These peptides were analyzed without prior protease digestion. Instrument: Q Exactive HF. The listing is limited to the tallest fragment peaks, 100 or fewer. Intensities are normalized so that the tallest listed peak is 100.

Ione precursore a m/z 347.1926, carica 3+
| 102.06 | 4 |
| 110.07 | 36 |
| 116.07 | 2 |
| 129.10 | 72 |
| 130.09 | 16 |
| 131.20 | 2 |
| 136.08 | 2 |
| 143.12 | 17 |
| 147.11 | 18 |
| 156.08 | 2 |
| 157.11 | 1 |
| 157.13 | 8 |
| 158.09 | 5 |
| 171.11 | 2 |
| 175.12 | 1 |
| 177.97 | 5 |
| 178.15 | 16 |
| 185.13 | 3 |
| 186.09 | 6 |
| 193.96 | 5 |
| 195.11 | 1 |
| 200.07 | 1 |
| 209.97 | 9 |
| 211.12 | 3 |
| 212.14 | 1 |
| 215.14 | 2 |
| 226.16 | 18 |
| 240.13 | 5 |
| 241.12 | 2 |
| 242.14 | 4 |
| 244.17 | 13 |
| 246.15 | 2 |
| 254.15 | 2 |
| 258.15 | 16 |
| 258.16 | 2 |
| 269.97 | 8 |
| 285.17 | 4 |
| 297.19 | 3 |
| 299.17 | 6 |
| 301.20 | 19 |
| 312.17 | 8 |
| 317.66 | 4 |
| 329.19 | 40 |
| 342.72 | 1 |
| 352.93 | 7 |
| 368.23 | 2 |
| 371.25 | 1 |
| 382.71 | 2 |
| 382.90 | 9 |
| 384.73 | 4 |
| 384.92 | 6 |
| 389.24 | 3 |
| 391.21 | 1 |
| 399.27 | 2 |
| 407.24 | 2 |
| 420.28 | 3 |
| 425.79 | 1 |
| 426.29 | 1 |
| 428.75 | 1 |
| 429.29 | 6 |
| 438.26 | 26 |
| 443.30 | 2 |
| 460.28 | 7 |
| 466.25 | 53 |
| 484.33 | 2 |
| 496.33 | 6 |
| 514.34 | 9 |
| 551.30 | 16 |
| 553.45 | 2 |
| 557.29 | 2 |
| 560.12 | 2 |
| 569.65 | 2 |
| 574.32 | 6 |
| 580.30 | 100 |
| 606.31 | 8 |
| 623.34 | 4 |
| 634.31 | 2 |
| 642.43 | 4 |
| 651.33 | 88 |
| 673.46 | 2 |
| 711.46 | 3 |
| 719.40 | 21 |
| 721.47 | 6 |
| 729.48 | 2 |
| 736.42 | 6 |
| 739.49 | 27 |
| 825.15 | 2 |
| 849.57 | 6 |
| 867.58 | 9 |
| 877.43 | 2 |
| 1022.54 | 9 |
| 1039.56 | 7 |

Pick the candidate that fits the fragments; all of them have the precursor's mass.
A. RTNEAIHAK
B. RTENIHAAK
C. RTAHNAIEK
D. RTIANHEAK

RTAHNAIEK (C). b and y ions matched: 2 for A, 2 for B, 10 for C and 2 for D.

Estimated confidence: 99%
Peak annotations: y1 at 147.11, y3 at 389.24, y4 at 460.28, y5 at 574.32, b2 at 258.16, b3 at 329.19, b4 at 466.25, b5 at 580.30, b6 at 651.33, b7 2+ at 382.71, y1-H2O at 129.10, y1-NH3 at 130.09, y2-H2O at 258.15, y5-NH3 at 557.29, b6-NH3 at 634.31, b6-NH3 2+ at 317.66, a3 at 301.20, a4 at 438.26, a6 at 623.34, precursor at 1039.56, internal AI-CO at 157.13, internal NA-CO at 158.09, internal AI at 185.13, internal NA at 186.09, internal NAI at 299.17, immonium E at 102.06, immonium H at 110.07